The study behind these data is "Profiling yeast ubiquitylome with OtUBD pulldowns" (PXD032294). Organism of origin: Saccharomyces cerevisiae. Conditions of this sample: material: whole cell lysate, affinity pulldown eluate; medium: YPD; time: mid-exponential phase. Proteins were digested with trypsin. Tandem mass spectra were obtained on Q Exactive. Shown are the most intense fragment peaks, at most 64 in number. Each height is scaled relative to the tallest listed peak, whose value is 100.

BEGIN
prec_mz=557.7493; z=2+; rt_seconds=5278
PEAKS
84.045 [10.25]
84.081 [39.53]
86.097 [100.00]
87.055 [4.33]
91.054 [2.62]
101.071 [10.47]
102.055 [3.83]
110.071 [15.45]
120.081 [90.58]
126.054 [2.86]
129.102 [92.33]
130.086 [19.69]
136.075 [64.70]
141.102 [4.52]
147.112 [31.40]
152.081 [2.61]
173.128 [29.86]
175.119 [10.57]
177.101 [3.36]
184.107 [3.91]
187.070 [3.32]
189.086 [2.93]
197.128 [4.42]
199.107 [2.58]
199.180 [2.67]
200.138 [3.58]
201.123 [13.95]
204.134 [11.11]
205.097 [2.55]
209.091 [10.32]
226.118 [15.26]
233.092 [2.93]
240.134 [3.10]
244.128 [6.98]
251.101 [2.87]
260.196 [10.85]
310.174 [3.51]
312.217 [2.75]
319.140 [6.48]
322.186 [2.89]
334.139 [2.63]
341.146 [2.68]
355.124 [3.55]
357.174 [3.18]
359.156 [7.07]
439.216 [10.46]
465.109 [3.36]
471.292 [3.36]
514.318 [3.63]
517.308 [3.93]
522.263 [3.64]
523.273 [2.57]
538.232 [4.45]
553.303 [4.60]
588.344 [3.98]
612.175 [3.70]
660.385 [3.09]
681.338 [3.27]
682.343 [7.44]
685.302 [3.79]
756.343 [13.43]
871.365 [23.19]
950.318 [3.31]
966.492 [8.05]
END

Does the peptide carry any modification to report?
Yes, it is modified: methylthio (MMTS) blocking on C6.

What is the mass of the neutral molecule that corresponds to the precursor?
In daltons, 1113.484, from (m/z − 1.00728) × 2.

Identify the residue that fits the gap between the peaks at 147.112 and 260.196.
Taking the difference yields 113.084, in agreement with leucine or isoleucine (L/I), residue mass 113.084.

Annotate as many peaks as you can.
{"147.112": "y(1)", "260.196": "y(2)", "538.232": "y(4)", "685.302": "y(5)", "756.343": "y(6)", "871.365": "y(7)", "244.128": "b(2)", "359.156": "b(3)", "129.102": "y(1)-H2O", "130.086": "y(1)-NH3", "226.118": "b(2)-H2O", "341.146": "b(3)-H2O", "187.070": "int(DA)", "334.139": "int(DAF)", "84.045": "imm. E-H2O", "84.081": "imm. K-NH3", "86.097": "imm. L/I", "102.055": "imm. E", "120.081": "imm. F"}

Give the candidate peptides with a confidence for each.
DKDAFC[Methylthio]ELK (almost certain)

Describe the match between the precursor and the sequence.
Computed m/z 557.7490, giving +0.5 ppm error.